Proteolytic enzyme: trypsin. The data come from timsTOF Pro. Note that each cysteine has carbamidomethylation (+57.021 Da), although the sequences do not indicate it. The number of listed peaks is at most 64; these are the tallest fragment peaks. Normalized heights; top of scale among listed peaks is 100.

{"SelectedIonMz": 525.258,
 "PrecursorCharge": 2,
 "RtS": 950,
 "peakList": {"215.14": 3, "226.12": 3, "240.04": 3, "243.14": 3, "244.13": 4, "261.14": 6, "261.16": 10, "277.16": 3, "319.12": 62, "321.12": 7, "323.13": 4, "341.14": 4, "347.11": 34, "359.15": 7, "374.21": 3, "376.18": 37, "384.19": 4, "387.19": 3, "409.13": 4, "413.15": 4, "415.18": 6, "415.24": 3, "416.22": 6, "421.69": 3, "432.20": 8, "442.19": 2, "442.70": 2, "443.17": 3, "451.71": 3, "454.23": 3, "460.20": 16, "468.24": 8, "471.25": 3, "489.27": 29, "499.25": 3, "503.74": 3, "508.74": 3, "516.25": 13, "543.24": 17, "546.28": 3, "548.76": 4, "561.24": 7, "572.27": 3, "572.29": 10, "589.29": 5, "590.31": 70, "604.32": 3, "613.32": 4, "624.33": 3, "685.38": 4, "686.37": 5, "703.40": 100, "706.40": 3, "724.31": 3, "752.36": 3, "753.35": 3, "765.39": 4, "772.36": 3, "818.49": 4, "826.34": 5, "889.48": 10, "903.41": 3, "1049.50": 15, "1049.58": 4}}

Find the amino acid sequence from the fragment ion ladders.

Precursor neutral mass is 1048.501 Da (m/z 525.258, charge state 2+).

Starting from water plus a proton (19.018), the y series reads from the C-terminus:
y2 261.16: +242.14 = a gap that fits E + L/I, or K + N (order open)
y3 376.18: +115.02 = D
y4 489.27: +113.09 = L/I
y5 590.31: +101.04 = T
y6 703.40: +113.09 = L/I
y7 889.48: +186.08 = W
Mass difference, last y ion to MH+: 160.03 = C(+57.02)

From the N-terminus, the b series, with one proton (1.007) as its origin:
b2 347.11: +346.10 = a gap that fits C(+57.02) + W (order open)
b3 460.20: +113.09 = L/I
b4 561.24: +101.04 = T
b? 903.41: +342.17 = a gap that fits R + W (order open)
From: last b ion; to: whole peptide (MH+ - H2O); difference: 128.09 = K

Joining the ladders at b 903.41 and y 261.16: 114.05 = N

The peptide comes out as CWITIDNK, calculated mass 1048.501 Da. Caveat: nothing in these steps tells L from I.

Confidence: firm, 99%
Peak identities: {"y2": 261.16, "y3": 376.18, "y4": 489.27, "y5": 590.31, "y6": 703.40, "y7": 889.48, "b2": 347.11, "b3": 460.20, "b4": 561.24, "b7": 903.41, "y2-17": 244.13, "y3-17": 359.15, "y6-18": 685.38, "y6-17": 686.37, "b3-18": 442.19, "b4-18": 543.24, "a2": 319.12, "a3": 432.20, "precursor-18^2+": 516.25, "precursor": 1049.50}